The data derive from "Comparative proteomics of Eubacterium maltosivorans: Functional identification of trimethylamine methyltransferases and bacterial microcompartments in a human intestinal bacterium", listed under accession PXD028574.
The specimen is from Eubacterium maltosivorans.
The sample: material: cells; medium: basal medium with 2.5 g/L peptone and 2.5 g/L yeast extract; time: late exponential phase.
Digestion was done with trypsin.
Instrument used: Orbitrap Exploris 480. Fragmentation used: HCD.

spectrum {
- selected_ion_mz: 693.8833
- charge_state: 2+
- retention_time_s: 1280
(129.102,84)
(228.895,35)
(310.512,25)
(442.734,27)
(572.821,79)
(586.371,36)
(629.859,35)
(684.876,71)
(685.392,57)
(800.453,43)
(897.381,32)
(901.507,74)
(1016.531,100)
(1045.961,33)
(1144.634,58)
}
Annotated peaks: {"586.371": "y5", "800.453": "y7 +DV", "901.507": "y8 +T", "1016.531": "y9 +D", "1144.634": "y10 +K", "572.821": "y10++", "684.876": "parent-H2O++"}
What it could be:
  ELKDTDVQILGR, probability 90%
Elemental formula: C59H103N17O21
Error: +0.4 ppm
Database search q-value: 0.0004
Source protein: LexA repressor (lexA, A0A4V1GLN6)
Protein positions: 194-205
Measured neutral mass: 1385.752 Da